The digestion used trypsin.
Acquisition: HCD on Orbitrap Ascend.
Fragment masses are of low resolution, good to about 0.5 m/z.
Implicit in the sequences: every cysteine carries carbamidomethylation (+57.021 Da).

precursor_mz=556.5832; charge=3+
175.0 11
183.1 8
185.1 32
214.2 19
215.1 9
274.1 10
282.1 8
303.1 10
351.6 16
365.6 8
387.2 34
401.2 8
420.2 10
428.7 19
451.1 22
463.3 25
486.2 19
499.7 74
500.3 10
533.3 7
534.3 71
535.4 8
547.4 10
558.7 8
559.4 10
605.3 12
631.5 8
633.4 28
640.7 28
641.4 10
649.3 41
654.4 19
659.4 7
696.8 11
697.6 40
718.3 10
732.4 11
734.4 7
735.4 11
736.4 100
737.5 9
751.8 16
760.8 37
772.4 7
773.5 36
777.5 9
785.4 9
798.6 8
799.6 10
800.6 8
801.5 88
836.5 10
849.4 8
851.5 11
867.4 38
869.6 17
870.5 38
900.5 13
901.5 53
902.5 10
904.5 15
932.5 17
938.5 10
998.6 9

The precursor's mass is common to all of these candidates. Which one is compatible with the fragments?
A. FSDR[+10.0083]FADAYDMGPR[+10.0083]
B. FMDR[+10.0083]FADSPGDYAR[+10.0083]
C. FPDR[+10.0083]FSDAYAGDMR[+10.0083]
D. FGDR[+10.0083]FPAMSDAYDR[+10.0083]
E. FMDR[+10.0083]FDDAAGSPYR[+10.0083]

The answer is D.

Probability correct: 99%
Assignments: 185.1 (y1); 401.2 (b7++); 463.3 (y3); 486.2 (b4); 534.3 (y4); 535.4 (y4 13C); 558.7 (b10-H2O++); 633.4 (b5); 649.3 (y5); 718.3 (y6-H2O); 732.4 (y12++); 736.4 (y6); 737.5 (y6 13C); 760.8 (y13++); 801.5 (b7); 849.4 (y7-H2O); 867.4 (y7); 932.5 (b8); 938.5 (y8)